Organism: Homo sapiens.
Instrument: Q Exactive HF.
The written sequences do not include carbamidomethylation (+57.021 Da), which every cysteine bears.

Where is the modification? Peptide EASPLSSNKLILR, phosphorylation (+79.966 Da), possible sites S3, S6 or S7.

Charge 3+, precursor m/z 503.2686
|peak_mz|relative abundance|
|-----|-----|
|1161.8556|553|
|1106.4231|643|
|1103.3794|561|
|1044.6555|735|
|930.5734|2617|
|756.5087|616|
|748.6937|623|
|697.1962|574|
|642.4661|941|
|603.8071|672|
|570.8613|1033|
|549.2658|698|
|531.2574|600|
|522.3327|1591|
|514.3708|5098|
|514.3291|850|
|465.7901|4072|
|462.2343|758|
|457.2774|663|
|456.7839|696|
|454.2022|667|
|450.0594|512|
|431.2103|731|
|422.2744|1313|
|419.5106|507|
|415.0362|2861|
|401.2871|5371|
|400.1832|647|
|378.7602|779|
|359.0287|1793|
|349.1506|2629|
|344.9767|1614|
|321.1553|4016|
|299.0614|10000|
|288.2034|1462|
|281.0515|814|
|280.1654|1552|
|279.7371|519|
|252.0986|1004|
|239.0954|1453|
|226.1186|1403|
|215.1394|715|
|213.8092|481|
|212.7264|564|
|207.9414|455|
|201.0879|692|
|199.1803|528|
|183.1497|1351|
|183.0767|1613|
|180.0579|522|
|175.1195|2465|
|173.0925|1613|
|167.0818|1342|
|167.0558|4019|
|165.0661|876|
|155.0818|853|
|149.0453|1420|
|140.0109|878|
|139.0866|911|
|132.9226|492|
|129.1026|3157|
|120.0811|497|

Compatible with y8^2 at 465.7901, y9^2 at 522.3327 and y8 at 930.5734: S3. Not compatible: S6. Compatible with y8^2 at 465.7901, y9^2 at 522.3327 and y8 at 930.5734: S3. Not compatible: S7. EAS[+79.9663]PLSSNKLILR, modified at S3.

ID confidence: near certain
Fragment annotation: 175.1195 y1; 288.2034 y2; 401.2871 y3; 514.3708 y4; 642.4661 y5; 756.5087 y6; 378.7602 y6^2; 422.2744 y7^2; 930.5734 y8; 465.7901 y8^2; 522.3327 y9^2; 570.8613 y10^2; 201.0879 b2; 456.7839 y8-18^2; 457.2774 y8-17^2; 183.0767 b2-18; 173.0925 a2